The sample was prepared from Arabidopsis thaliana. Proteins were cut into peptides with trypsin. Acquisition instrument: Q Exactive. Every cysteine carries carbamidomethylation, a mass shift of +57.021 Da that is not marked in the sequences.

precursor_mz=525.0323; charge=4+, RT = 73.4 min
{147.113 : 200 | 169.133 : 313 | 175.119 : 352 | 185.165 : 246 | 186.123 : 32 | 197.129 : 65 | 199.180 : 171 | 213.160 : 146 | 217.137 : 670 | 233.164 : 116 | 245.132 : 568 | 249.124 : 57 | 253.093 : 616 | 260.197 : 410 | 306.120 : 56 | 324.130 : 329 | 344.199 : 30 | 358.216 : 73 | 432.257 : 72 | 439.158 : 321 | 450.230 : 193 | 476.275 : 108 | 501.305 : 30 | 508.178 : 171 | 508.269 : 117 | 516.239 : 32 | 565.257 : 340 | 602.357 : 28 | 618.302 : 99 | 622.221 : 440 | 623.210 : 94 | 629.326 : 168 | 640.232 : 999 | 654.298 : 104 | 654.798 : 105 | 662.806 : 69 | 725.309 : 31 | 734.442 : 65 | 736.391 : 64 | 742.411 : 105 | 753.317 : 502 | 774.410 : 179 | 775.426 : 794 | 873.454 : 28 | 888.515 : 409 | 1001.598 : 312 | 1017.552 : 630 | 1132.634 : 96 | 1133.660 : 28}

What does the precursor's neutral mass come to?
2096.100 Da, which is the difference m/z − 1.00728 multiplied by 4.

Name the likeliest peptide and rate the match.
DHADSNIVIMLIGNKTDLK [0.99]

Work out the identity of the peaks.
  640.232 b6
  775.426 y7
  217.137 IM-28 internal
  253.093 b2
  245.132 IM internal
  753.317 b7
  622.221 b6-18
  260.197 y2
  888.515 y8
  324.130 b3
  439.158 b4
  1001.598 y9
  185.165 IV-28 internal
  147.113 y1
  508.178 b5-18
  213.160 IV internal
  476.275 y4
  1132.634 y10
  623.210 b6-17
  358.216 IML internal
  306.120 b3-18
  501.305 y9^2
  344.199 VIM internal

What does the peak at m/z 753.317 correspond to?
It is b7 at m/z 753.317: the first 7 residues (DHADSNI), charge 1+.

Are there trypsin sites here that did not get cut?
missed=1; after K15.

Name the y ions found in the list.
y1, y2, y4, y7, y8, y9 and y10.

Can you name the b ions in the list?
b2, b3, b4, b6 and b7.